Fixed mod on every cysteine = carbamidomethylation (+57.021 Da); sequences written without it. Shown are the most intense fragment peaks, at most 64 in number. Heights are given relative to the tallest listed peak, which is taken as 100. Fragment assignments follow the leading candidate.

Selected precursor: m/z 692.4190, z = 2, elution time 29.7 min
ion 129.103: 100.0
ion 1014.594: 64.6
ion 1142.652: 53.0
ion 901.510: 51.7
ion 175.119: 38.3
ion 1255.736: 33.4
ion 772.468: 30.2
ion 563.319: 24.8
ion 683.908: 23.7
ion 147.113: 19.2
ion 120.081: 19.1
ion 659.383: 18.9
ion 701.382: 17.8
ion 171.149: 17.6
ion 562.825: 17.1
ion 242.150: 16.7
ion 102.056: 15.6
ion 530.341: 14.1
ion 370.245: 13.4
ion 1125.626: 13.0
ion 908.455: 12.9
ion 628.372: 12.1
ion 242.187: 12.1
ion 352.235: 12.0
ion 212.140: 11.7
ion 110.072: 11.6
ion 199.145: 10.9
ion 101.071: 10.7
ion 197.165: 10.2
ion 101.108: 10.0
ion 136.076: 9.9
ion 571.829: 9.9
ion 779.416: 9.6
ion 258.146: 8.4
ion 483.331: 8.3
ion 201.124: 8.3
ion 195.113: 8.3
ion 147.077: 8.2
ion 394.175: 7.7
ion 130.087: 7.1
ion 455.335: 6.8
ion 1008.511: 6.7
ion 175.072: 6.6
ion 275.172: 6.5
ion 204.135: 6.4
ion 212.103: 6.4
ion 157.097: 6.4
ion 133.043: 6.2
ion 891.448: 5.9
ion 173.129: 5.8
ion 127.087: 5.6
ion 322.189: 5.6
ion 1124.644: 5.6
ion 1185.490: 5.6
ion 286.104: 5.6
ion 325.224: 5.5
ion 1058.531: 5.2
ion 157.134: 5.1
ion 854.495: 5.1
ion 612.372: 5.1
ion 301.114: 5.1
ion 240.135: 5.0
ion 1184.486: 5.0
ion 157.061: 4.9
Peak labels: 175.12 [y1] | 530.34 [y4] | 659.38 [y5] | 772.47 [y6] | 901.51 [y7] | 1014.59 [y8] | 1142.65 [y9] | 571.83 [y9++] | 1255.74 [y10] | 628.37 [y10++] | 242.19 [b2] | 370.25 [b3] | 483.33 [b4] | 612.37 [b5] | 854.50 [b7] | 1124.64 [y9-H2O] | 1125.63 [y9-NH3] | 562.83 [y9-H2O++] | 563.32 [y9-NH3++] | 352.24 [b3-H2O] | 101.11 [a1] | 455.34 [a4] | 683.91 [parent-NH3++] | 242.15 [int. LQ] | 101.07 [Imm-Q] | 102.06 [Imm-E]
Likeliest peptide: KLQLEIENLKR [confident, 99%]
Modified residues: none
Formula: C61H110N18O18
Precursor error: -0.8 ppm
Share of listed intensity explained: 56%
Cleavages seen: 8 of 10
From protein: Major antigen-like (LOC116302485, A0A6P8ILG1)
Location: 89-99
Neutral mass: 1382.823 Da

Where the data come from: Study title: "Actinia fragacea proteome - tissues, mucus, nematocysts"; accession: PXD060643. In terms of species, the sample is from Actinia fragacea. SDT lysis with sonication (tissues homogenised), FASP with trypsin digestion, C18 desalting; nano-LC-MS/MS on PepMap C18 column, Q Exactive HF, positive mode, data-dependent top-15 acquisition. Sample conditions: extract: SDT buffer protein extract, trypsin digest. The digest was prepared with trypsin. Peptides were fragmented with HCD and the spectra were recorded on Q Exactive HF.